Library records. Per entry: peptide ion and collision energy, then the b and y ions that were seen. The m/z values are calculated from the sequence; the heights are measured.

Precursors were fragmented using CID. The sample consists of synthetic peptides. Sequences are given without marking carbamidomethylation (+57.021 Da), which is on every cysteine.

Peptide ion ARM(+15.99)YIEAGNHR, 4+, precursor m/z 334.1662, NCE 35
104.731 (1) [y2 3+]
175.119 (7) [y1]
185.431 (1) [y5 3+]
188.094 (1) [b3 2+]
213.614 (2) [y3 2+]
228.146 (3) [b2]
228.446 (3) [y6 3+]
242.125 (6) [y4 2+]
266.140 (4) [y7 3+]
269.626 (5) [b4 2+]
277.643 (13) [y5 2+]
312.178 (100) [y2]
320.495 (3) [y8 3+]
326.168 (43) [b5 2+]
342.165 (50) [y6 2+]
369.506 (3) [y9 3+]
375.181 (2) [b3]
387.182 (2) [b10 3+]
390.689 (5) [b6 2+]
398.707 (15) [y7 2+]
421.540 (2) [y10 3+]
426.208 (3) [b7 2+]
426.221 (3) [y3]
454.718 (1) [b8 2+]
480.238 (4) [y8 2+]
483.242 (4) [y4]
538.244 (15) [b4]
554.279 (1) [y5]
580.269 (1) [b10 2+]
651.328 (1) [b5]
683.322 (1) [y6]

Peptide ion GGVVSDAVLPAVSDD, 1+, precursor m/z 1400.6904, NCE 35
435.172 (1) [y4]
506.209 (1) [y5]
515.246 (1) [b6]
586.283 (5) [b7]
603.262 (100) [y6]
685.352 (19) [b8]
716.346 (69) [y7]
798.436 (99) [b9]
815.415 (8) [y8]
886.452 (7) [y9]
895.488 (6) [b10]
966.525 (26) [b11]
1001.479 (1) [y10]
1065.594 (99) [b12]
1088.511 (8) [y11]
1152.626 (21) [b13]
1187.579 (4) [y12]
1267.653 (16) [b14]
1286.647 (1) [y13]
1343.669 (2) [y14]

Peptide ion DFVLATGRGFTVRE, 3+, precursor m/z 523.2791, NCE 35
148.060 (1) [y1]
252.642 (1) [y4 2+]
263.103 (33) [b2]
304.162 (1) [y2]
326.177 (1) [y5 2+]
362.171 (32) [b3]
403.230 (3) [y3]
430.735 (9) [b8 2+]
432.738 (2) [y7 2+]
459.246 (9) [b9 2+]
461.249 (28) [y8 2+]
475.255 (17) [b4]
504.278 (9) [y4]
511.773 (31) [y9 2+]
532.780 (3) [b10 2+]
546.292 (6) [b5]
547.291 (54) [y10 2+]
583.304 (3) [b11 2+]
603.833 (100) [y11 2+]
632.838 (1) [b12 2+]
647.340 (9) [b6]
651.346 (1) [y5]
653.367 (77) [y12 2+]
704.361 (1) [b7]
708.367 (5) [y6]
710.888 (10) [b13 2+]
860.462 (1) [b8]
917.484 (1) [b9]
921.490 (1) [y8]
1064.552 (1) [b10]

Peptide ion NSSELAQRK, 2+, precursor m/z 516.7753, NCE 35
147.113 (2) [y1]
202.082 (36) [b2]
251.658 (1) [y4 2+]
289.114 (5) [b3]
303.214 (21) [y2]
308.200 (4) [y5 2+]
372.722 (9) [y6 2+]
416.238 (97) [y7 2+]
418.157 (18) [b4]
431.272 (40) [y3]
443.723 (5) [b8 2+]
459.754 (86) [y8 2+]
502.310 (100) [y4]
531.241 (6) [b5]
602.278 (5) [b6]
615.394 (95) [y5]
730.337 (3) [b7]
744.436 (56) [y6]
831.468 (63) [y7]
886.438 (28) [b8]
918.500 (3) [y8]

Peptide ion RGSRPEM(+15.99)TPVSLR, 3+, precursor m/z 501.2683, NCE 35
175.119 (18) [y1]
214.130 (2) [b2]
229.135 (10) [b4 2+]
277.662 (2) [b5 2+]
286.182 (11) [y5 2+]
288.203 (1) [y2]
301.162 (1) [b3]
336.706 (1) [y6 2+]
342.183 (27) [b6 2+]
375.235 (10) [y3]
410.223 (1) [y7 2+]
415.701 (9) [b7 2+]
457.263 (6) [b4]
466.224 (19) [b8 2+]
474.303 (100) [y4]
474.745 (100) [y8 2+]
523.271 (4) [y9 2+]
554.316 (2) [b5]
564.285 (17) [b10 2+]
571.356 (46) [y5]
601.322 (2) [y10 2+]
607.801 (31) [b11 2+]
644.838 (2) [y11 2+]
664.343 (50) [b12 2+]
672.404 (12) [y6]
673.348 (30) [y12 2+]
683.358 (1) [b6]
819.439 (7) [y7]
948.482 (1) [y8]
1045.535 (3) [y9]

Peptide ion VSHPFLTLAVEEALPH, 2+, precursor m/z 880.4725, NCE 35
253.130 (6) [y2]
324.167 (9) [b3]
366.214 (5) [y3]
421.219 (1) [b4]
433.224 (1) [y8 2+]
437.251 (3) [y4]
533.308 (1) [b10 2+]
540.290 (1) [y10 2+]
566.293 (6) [y5]
568.288 (4) [b5]
597.830 (1) [b11 2+]
662.351 (2) [b12 2+]
670.366 (1) [y12 2+]
681.372 (13) [b6]
695.336 (11) [y6]
697.869 (3) [b13 2+]
718.893 (6) [y13 2+]
754.411 (5) [b14 2+]
782.420 (9) [b7]
787.422 (37) [y14 2+]
794.404 (12) [y7]
802.938 (2) [b15 2+]
830.938 (8) [y15 2+]
865.441 (19) [y8]
895.504 (6) [b8]
966.541 (12) [b9]
978.525 (11) [y9]
1065.609 (17) [b10]
1079.573 (16) [y10]
1192.657 (7) [y11]
1194.652 (7) [b11]
1323.694 (9) [b12]
1339.726 (8) [y12]
1394.731 (27) [b13]
1436.778 (66) [y13]
1507.816 (100) [b14]
1573.837 (1) [y14]
1604.868 (1) [b15]

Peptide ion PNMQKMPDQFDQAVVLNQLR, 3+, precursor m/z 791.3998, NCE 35
288.203 (4) [y2]
300.152 (1) [b5 2+]
322.198 (1) [y5 2+]
343.143 (5) [b3]
414.199 (2) [b7 2+]
416.262 (7) [y3]
421.266 (1) [y7 2+]
471.202 (17) [b4]
530.305 (52) [y4]
535.742 (2) [b9 2+]
578.328 (1) [y10 2+]
599.297 (16) [b5]
609.276 (5) [b10 2+]
643.389 (65) [y5]
666.789 (38) [b11 2+]
715.891 (4) [y12 2+]
730.337 (43) [b6]
730.818 (43) [b12 2+]
742.457 (100) [y6]
766.337 (33) [b13 2+]
773.405 (20) [y13 2+]
821.931 (24) [y14 2+]
827.390 (3) [b7]
841.525 (71) [y7]
865.405 (26) [b15 2+]
887.451 (14) [y15 2+]
912.562 (37) [y8]
921.948 (26) [b16 2+]
942.417 (12) [b8]
951.499 (14) [y16 2+]
978.969 (4) [b17 2+]
1015.528 (10) [y17 2+]
1040.621 (21) [y9]
1042.998 (10) [b18 2+]
1070.476 (5) [b9]
1099.540 (11) [b19 2+]
1138.070 (4) [y19 2+]
1155.648 (13) [y10]
1217.544 (5) [b10]
1302.716 (5) [y11]
1332.571 (4) [b11]
1430.775 (1) [y12]
1460.630 (1) [b12]
1531.667 (1) [b13]
1545.802 (1) [y13]
1642.855 (1) [y14]

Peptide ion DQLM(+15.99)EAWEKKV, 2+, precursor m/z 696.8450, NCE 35
244.093 (17) [b2]
246.181 (13) [y2]
345.203 (1) [y5 2+]
357.177 (9) [b3]
374.276 (24) [y3]
445.243 (4) [y7 2+]
503.319 (10) [y4]
504.212 (7) [b4]
518.760 (5) [y8 2+]
574.258 (4) [b9 2+]
575.302 (25) [y9 2+]
633.255 (12) [b5]
638.306 (100) [b10 2+]
639.332 (89) [y10 2+]
689.398 (13) [y5]
704.292 (5) [b6]
760.435 (16) [y6]
889.478 (15) [y7]
890.371 (16) [b7]
1019.414 (25) [b8]
1036.513 (14) [y8]
1147.509 (8) [b9]
1149.597 (12) [y9]
1275.604 (1) [b10]

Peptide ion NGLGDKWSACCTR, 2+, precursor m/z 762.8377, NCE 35
276.167 (3) [y2]
285.156 (3) [b3]
342.177 (1) [b4]
377.652 (1) [y6 2+]
386.193 (1) [b7 2+]
436.197 (3) [y3]
457.204 (4) [b5]
465.227 (1) [b9 2+]
470.692 (2) [y7 2+]
534.739 (4) [y8 2+]
545.243 (3) [b10 2+]
585.299 (3) [b6]
592.253 (2) [y9 2+]
596.228 (8) [y4]
620.763 (7) [y10 2+]
625.258 (1) [b11 2+]
667.265 (7) [y5]
675.782 (3) [b12 2+]
677.306 (12) [y11 2+]
705.816 (10) [y12 2+]
754.297 (100) [y6]
771.378 (2) [b7]
858.410 (2) [b8]
929.448 (1) [b9]
940.376 (27) [y7]
1068.471 (6) [y8]
1089.478 (2) [b10]
1183.498 (1) [y9]
1240.520 (6) [y10]
1249.509 (1) [b11]
1350.557 (1) [b12]
1410.625 (1) [y12]

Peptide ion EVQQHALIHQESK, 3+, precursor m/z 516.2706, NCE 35
147.113 (1) [y1]
229.118 (5) [b2]
234.145 (66) [y2]
314.656 (21) [y5 2+]
347.169 (2) [b6 2+]
357.177 (3) [b3]
363.187 (4) [y3]
371.198 (8) [y6 2+]
427.740 (13) [y7 2+]
460.253 (9) [b8 2+]
463.259 (30) [y8 2+]
485.235 (21) [b4]
491.246 (17) [y4]
528.783 (8) [b9 2+]
531.788 (43) [y9 2+]
592.812 (4) [b10 2+]
595.817 (38) [y10 2+]
622.294 (2) [b5]
628.305 (25) [y5]
657.333 (100) [b11 2+]
659.847 (66) [y11 2+]
693.331 (5) [b6]
700.849 (26) [b12 2+]
709.381 (5) [y12 2+]
741.389 (11) [y6]
806.416 (4) [b7]
854.473 (3) [y7]
919.500 (6) [b8]
925.510 (1) [y8]
1056.558 (1) [b9]
1062.569 (1) [y9]
1190.628 (1) [y10]

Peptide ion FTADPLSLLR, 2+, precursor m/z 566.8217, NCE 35
175.119 (2) [y1]
249.123 (21) [b2]
288.203 (7) [y2]
301.205 (8) [y5 2+]
320.160 (2) [b3]
349.732 (8) [y6 2+]
401.287 (5) [y3]
407.245 (2) [y7 2+]
435.187 (59) [b4]
442.764 (1) [y8 2+]
488.319 (9) [y4]
493.287 (4) [y9 2+]
532.240 (1) [b5]
601.403 (3) [y5]
645.324 (5) [b6]
698.456 (100) [y6]
732.356 (3) [b7]
813.483 (29) [y7]
845.440 (3) [b8]
884.520 (59) [y8]
958.524 (4) [b9]
985.568 (5) [y9]

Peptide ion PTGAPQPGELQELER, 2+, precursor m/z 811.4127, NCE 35
256.129 (3) [b3]
304.162 (1) [y2]
327.166 (18) [b4]
417.246 (3) [y3]
424.219 (2) [b5]
487.251 (1) [y8 2+]
535.777 (6) [y9 2+]
546.288 (4) [y4]
552.278 (15) [b6]
648.333 (42) [y11 2+]
674.347 (4) [y5]
683.852 (4) [y12 2+]
706.352 (1) [b8]
712.362 (4) [y13 2+]
762.886 (2) [y14 2+]
787.431 (9) [y6]
835.394 (4) [b9]
916.473 (2) [y7]
948.479 (2) [b10]
973.495 (4) [y8]
1070.548 (100) [y9]
1076.537 (2) [b11]
1198.606 (4) [y10]
1205.580 (2) [b12]
1295.659 (79) [y11]
1318.664 (1) [b13]
1366.696 (2) [y12]
1423.718 (5) [y13]
1447.706 (3) [b14]
1524.765 (1) [y14]

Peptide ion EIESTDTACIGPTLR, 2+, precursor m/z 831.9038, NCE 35
243.134 (1) [b2]
288.203 (1) [y2]
372.177 (3) [b3]
389.251 (1) [y3]
444.242 (1) [y8 2+]
459.209 (1) [b4]
486.303 (44) [y4]
494.766 (1) [y9 2+]
543.325 (100) [y5]
552.279 (1) [y10 2+]
560.256 (2) [b5]
646.319 (2) [y12 2+]
656.409 (22) [y6]
675.283 (4) [b6]
710.840 (12) [y13 2+]
767.383 (3) [y14 2+]
776.331 (6) [b7]
816.440 (38) [y7]
847.368 (6) [b8]
887.477 (17) [y8]
988.524 (14) [y9]
1007.399 (9) [b9]
1103.551 (23) [y10]
1120.483 (32) [b10]
1177.504 (23) [b11]
1204.599 (7) [y11]
1274.557 (1) [b12]
1291.631 (10) [y12]
1375.605 (1) [b13]
1420.674 (3) [y13]
1488.689 (4) [b14]
1533.758 (1) [y14]

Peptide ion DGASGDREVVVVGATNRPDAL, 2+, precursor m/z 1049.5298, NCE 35
388.146 (1) [b5]
415.219 (1) [y4]
503.173 (1) [b6]
507.272 (1) [y10 2+]
543.265 (1) [b11 2+]
571.320 (1) [y5]
606.341 (1) [y12 2+]
621.310 (1) [b13 2+]
659.274 (1) [b7]
685.363 (1) [y6]
707.352 (1) [b15 2+]
720.396 (1) [y14 2+]
764.374 (1) [b16 2+]
786.410 (1) [y7]
788.317 (1) [b8]
798.447 (23) [y15 2+]
842.424 (6) [b17 2+]
855.960 (1) [y16 2+]
857.448 (1) [y8]
884.471 (1) [y17 2+]
887.385 (2) [b9]
890.950 (25) [b18 2+]
914.469 (4) [y9]
927.987 (1) [y18 2+]
948.464 (58) [b19 2+]
963.506 (2) [y19 2+]
983.982 (8) [b20 2+]
986.454 (2) [b10]
992.016 (100) [y20 2+]
1013.537 (4) [y10]
1085.522 (2) [b11]
1112.606 (3) [y11]
1184.591 (3) [b12]
1211.674 (2) [y12]
1241.612 (1) [b13]
1310.743 (2) [y13]
1312.649 (1) [b14]
1413.697 (1) [b15]
1439.785 (2) [y14]
1527.740 (1) [b16]
1595.886 (1) [y15]
1683.841 (1) [b17]